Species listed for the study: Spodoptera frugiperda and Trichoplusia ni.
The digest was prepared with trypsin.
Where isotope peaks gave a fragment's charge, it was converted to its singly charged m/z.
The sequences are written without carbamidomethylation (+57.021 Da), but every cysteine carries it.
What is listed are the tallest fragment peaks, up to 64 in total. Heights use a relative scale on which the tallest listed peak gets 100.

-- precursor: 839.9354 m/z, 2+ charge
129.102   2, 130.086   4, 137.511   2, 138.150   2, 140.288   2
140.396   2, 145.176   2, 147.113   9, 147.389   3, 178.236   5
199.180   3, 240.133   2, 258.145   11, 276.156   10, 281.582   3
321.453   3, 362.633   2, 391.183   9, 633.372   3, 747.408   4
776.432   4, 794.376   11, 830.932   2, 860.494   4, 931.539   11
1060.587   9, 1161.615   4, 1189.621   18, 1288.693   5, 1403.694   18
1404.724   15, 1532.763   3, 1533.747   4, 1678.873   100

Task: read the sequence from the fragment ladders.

The neutral mass of the precursor (m/z 839.9354, 2+) is 1677.856 Da.

y series, C-terminal residue first, counted from water plus a proton (19.018):
y1 147.113: +128.095 = K
y2 276.156: +129.043 = E
y3 391.183: +115.027 = D
MH+ exceeds the last y ion by 1287.68, corresponding to an unread stretch

b ions in order from the N-terminus, measured from a proton (1.007):
b(n) 633.372: +632.365 = an unread stretch
b(n) 747.408: +114.036 = a gap consistent with N, or G + G
b(n) 860.494: +113.086 = L/I
b(n) 931.539: +71.045 = A
b(n) 1060.587: +129.048 = E
b(n) 1189.621: +129.034 = E
b(n) 1288.693: +99.072 = V
b(n) 1532.763: +244.070 = tentatively D + E, or M(+15.99) + P, order unknown
Taking water and the last b ion from MH+ leaves 128.09 = K

Sequence with mass gaps: [gap 632.365][gap 114.036]LAEEVDEK. Mass does not tell L from I, so L stands for either.

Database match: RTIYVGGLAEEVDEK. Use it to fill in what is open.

The gap of 632.365 is RTIYV, calculated 632.365.
The gap of 114.036 is GG, calculated 114.043.
The whole peptide comes to 1677.857 Da, against 1677.856 measured.

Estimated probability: 99%
Fragment assignments:
129.102: y1-H2O
130.086: y1-NH3
147.113: y1
258.145: y2-H2O
276.156: y2
391.183: y3
633.372: b5
747.408: b7
830.932: p-H2O^2+
860.494: b8
931.539: b9
1060.587: b10
1189.621: b11
1288.693: b12
1532.763: b14
1678.873: p